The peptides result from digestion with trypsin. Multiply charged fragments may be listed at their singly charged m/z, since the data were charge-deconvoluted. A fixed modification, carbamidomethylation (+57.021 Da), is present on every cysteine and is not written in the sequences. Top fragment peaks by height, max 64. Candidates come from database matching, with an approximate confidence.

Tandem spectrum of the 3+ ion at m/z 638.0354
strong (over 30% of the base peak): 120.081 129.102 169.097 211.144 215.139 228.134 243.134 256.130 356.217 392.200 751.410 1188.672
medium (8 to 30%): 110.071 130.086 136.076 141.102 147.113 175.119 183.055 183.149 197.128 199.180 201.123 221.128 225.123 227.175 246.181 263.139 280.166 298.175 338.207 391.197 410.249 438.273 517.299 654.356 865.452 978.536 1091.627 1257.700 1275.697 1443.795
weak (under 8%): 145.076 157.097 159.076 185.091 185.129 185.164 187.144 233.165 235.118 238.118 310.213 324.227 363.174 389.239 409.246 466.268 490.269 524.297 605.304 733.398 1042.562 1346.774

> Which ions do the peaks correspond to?
147.113 is y1+ | 389.239 is y3+ | 517.299 is y4+ | 654.356 is y5+ | 751.410 is y6+ | 865.452 is y7+ | 978.536 is y8+ | 1091.627 is y9+ | 1188.672 is y10+ | 1275.697 is y11+ | 1443.795 is y13+ | 243.134 is b2+ | 356.217 is b3+ | 129.102 is y1-H2O+ | 130.086 is y1-NH3+ | 733.398 is y6-H2O+ | 1257.700 is y11-H2O+ | 225.123 is b2-H2O+ | 338.207 is b3-H2O+ | 215.139 is a2+ | 141.102 is PA-CO internal | 157.097 is SP-CO internal | 159.076 is AS internal | 169.097 is PA internal | 183.149 is LP-CO internal | 185.091 is SP internal | 199.180 is LL-CO internal | 211.144 is LP internal | 227.175 is LL internal | 228.134 is LN internal | 235.118 is PH internal | 238.118 is PAS-H2O internal | 256.130 is PAS internal | 280.166 is SPI-H2O internal | 298.175 is SPI internal | 324.227 is LLP internal | 363.174 is PHQ internal | 438.273 is PILN internal | 466.268 is PASPI internal | 605.304 is PHQLE internal | 110.071 is imm. H

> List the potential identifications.
ELLLPASPILNPHQLEK
Certainty: confident, 99%

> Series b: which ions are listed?
b2 and b3.